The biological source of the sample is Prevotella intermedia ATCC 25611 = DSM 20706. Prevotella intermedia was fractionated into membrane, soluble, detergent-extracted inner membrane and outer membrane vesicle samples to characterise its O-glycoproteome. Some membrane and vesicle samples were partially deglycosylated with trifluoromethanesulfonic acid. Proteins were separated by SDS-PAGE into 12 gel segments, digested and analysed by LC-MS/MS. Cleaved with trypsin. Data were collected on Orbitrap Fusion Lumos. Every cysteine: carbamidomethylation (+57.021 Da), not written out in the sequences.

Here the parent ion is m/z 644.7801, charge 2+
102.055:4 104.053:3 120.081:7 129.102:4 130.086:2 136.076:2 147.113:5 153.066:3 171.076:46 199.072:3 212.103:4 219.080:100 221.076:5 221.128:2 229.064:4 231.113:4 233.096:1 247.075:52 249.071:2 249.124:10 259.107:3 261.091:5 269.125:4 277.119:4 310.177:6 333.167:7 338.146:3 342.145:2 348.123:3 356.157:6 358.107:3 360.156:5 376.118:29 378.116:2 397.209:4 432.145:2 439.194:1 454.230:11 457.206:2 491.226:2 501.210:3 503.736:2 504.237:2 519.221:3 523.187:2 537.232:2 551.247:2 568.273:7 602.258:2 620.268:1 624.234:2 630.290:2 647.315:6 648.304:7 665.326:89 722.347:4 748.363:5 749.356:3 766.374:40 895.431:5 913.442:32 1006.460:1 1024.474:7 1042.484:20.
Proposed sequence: DMEFTPNGSYK
Confidence: confident, 99%
Modifications: none
Formula: C56H81N13O20S
Monoisotopic mass: 1287.5442 Da
Backbone bonds with an ion: 9 of 10
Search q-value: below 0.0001
Residues the ladder does not order: D1-M2
Matched peaks:
147.113 y1 +K
310.177 y2 +Y
397.209 y3 +S
454.230 y4 +G
568.273 y5 +N
665.326 y6 +P
333.167 y6++
766.374 y7 +T
913.442 y8 +F
1042.484 y9 +E
247.075 b2 +DM
376.118 b3 +E
523.187 b4 +F
624.234 b5 +T
129.102 y1-H2O
130.086 y1-NH3
551.247 y5-NH3
647.315 y6-H2O
648.304 y6-NH3
748.363 y7-H2O
895.431 y8-H2O
1024.474 y9-H2O
229.064 b2-H2O
358.107 b3-H2O
219.080 a2
348.123 a3
212.103 internal-PN
221.128 internal-FT-CO
231.113 internal-FT-H2O
233.096 internal-ME-CO
249.124 internal-FT
259.107 internal-EF-H2O
261.091 internal-ME
269.125 internal-PNG
277.119 internal-EF
356.157 internal-PNGS
519.221 internal-PNGSY
102.055 immonium E
104.053 immonium M
120.081 immonium F
136.076 immonium Y